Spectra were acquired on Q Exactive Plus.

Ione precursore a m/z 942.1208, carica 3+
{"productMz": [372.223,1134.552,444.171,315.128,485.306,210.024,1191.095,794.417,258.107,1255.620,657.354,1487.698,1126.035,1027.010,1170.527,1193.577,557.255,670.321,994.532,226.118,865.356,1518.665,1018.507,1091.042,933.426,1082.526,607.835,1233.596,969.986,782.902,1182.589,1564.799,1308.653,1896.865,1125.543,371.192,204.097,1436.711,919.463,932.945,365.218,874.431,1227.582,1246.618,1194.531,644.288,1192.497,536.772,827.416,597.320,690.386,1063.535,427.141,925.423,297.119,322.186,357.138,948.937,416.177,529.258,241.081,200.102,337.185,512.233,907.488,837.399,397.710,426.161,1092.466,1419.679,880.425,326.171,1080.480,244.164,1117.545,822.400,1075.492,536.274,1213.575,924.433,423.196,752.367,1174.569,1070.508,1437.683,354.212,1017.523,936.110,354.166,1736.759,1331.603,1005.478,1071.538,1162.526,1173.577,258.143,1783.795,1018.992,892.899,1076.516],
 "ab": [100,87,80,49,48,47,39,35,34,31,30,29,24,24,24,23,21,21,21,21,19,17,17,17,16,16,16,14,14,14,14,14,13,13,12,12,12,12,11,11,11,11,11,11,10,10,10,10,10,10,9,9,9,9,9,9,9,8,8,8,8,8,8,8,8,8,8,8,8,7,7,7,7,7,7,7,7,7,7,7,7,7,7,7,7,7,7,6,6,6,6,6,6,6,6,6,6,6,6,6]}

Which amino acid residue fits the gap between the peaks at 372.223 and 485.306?
Gap: 113.083 | Match: leucine or isoleucine (L/I) | Residue mass: 113.084

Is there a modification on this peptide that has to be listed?
Yes. To report: carbamidomethylation on C10.

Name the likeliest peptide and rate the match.
DAQELSQNTC(+57.02)IKQDAQSLHGDIPQK, probability 99%

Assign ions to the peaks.
y3 = 372.223; y20++ = 1134.552; b4 = 444.171; b3 = 315.128; y4 = 485.306; y21++ = 1191.095; y7 = 794.417; int. QE = 258.107; y22++ = 1255.620; y6 = 657.354; y20-NH3++ = 1126.035; y18++ = 1027.010; b21++ = 1170.527; b5 = 557.255; y9 = 994.532; int. PQ = 226.118; y18-NH3++ = 1018.507; y19++ = 1091.042; y19-NH3++ = 1082.526; y17++ = 969.986; y14++ = 782.902; y21-NH3++ = 1182.589; y14 = 1564.799; y12 = 1308.653; y20-H2O++ = 1125.543; int. QEL = 371.192; y13 = 1436.711; y16++ = 919.463; y22-H2O++ = 1246.618; b6 = 644.288; y11++ = 597.320; b4-NH3 = 427.141; b3-H2O = 297.119; a4 = 416.177; a5 = 529.258; int. AQ = 200.102; y8 = 907.488; y7++ = 397.710; b4-H2O = 426.161; y13-NH3 = 1419.679; int. DIP = 326.171; b19-H2O++ = 1075.492; int. LHGD = 423.196; y3-H2O = 354.212; parent-H2O+++ = 936.110; y2-NH3 = 258.143; y18-NH3++ iso1 = 1018.992

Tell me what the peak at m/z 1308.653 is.
Ion y12 is the peak at m/z 1308.653: the last 12 residues (DAQSLHGDIPQK), charge 1+.

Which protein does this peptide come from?
Nucleolar RNA helicase 2 (Ddx21, Q9JIK5), residues 522 to 546.